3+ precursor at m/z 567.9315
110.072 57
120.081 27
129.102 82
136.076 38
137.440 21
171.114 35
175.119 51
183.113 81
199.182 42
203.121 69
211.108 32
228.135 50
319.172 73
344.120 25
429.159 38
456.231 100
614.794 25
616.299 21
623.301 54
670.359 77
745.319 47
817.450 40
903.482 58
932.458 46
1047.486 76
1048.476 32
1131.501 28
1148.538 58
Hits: {"LNNDPTDDFTLHSGR": "almost certain, 99%"}
PTMs: none | Calculated mass: 1700.7754 Da | Precursor mass error: -1.6 ppm | Backbone bonds with an ion: 9 of 14 | Taxon: Homo sapiens | Peptide ends: one end was not made by the enzyme
Peaks accounted for:
* 110.072 = H immonium
* 120.081 = F immonium
* 175.119 = y1
* 211.108 = b2-NH3
* 228.135 = b2
* 319.172 = y3
* 344.120 = internal NND
* 429.159 = internal DPTD
* 456.231 = y4
* 623.301 = y11 2+
* 670.359 = y6
* 932.458 = y8
* 1047.486 = y9
* 1131.501 = y10-NH3
* 1148.538 = y10

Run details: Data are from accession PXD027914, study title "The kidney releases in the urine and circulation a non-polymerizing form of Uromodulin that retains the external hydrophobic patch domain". This one is from Homo sapiens. Digestion: trypsin. These are HCD spectra.